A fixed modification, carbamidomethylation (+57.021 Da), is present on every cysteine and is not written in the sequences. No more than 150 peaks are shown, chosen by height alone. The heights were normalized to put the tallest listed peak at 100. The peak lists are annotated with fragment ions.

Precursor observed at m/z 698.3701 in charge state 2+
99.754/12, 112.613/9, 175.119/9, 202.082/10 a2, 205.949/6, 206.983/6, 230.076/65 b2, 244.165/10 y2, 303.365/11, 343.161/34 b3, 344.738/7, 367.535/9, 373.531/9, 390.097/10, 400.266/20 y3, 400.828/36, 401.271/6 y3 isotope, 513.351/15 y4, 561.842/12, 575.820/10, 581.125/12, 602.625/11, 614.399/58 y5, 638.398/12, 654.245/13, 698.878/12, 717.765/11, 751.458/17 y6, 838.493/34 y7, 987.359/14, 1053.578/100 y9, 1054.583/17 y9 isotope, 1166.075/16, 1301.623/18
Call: NDLSQSHTIRPK (very strong)
Molecular formula: C58H98N20O20 | Calculated monoisotopic mass: 1394.7266 Da | Mass error: -0.7 ppm | Explained intensity: 59% | Bond coverage: 8 of 11 | Protein match: Ubiquitin-like modifier-activating enzyme 5 (G4VPP3) | Species: Schistosoma mansoni | Observed mass: 1394.726 Da | Stretches of unproven order: N1-D2, S4-Q5, P11-K12

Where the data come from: The sample material stems from Schistosoma mansoni. The sample: material: esophageal fragment of adult worm; time: adult, 45 days after mouse infection. The protein sample was treated with trypsin for digestion. MS/MS acquired on Q Exactive HF.